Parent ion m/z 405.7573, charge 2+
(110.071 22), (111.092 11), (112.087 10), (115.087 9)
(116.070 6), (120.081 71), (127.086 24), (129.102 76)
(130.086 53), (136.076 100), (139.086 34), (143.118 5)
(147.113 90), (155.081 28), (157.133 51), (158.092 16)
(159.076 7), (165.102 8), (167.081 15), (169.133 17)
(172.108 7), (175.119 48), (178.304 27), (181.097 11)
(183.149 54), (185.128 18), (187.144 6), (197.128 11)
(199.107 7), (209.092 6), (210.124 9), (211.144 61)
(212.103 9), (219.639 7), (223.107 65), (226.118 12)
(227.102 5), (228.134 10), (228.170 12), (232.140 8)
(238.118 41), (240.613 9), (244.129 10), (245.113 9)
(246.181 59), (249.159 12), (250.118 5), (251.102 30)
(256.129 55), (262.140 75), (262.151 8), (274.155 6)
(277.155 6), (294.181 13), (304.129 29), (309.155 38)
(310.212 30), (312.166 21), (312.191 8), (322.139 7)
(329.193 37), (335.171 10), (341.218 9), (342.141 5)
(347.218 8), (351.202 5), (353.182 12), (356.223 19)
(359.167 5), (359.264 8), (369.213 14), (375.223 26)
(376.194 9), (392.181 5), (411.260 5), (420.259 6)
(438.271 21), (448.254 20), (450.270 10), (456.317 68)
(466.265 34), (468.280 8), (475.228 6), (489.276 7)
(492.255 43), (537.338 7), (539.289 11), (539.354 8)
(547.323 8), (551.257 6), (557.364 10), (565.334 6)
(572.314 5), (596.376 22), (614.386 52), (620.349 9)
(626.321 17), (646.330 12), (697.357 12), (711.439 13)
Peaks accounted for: y1 +K = 147.113 | y2 +V = 246.181 | y3 +I = 359.264 | y4 +P = 456.317 | y5 +T = 557.364 | y6 +G = 614.386 | y7 +P = 711.439 | y7++ = 356.223 | b2 +VP = 197.128 | b6 = 565.334 | y1-H2O = 129.102 | y1-NH3 = 130.086 | y2-H2O = 228.170 | y5-H2O = 539.354 | y6-H2O = 596.376 | y7-H2O++ = 347.218 | b6-H2O = 547.323 | a2 = 169.133 | a6 = 537.338 | internal PGT-H2O = 238.118 | internal PGT = 256.129 | internal TPI-H2O = 294.181 | internal PIV = 310.212 | internal TPI = 312.191 | internal PGTP = 353.182 | internal GTPI = 369.213 | internal TPIV = 411.260 | internal PGTPI = 466.265
Ranked matches:
- VPGTPIVK [0.99]
PTMs: none; Molecular formula: C38H67N9O10; Calculated mass: 809.5011 Da; Bond coverage: 7 of 7; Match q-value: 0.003; Species: Scylla paramamosain; Neutral mass: 809.500 Da; Peptide ends: one end was not made by the enzyme; Residues the ladder does not order: none

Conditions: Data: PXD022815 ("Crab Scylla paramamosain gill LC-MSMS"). The specimen is from Scylla paramamosain. Digest: trypsin. The peptide ions were fragmented by HCD; the mass spectrometer was Orbitrap Fusion Lumos.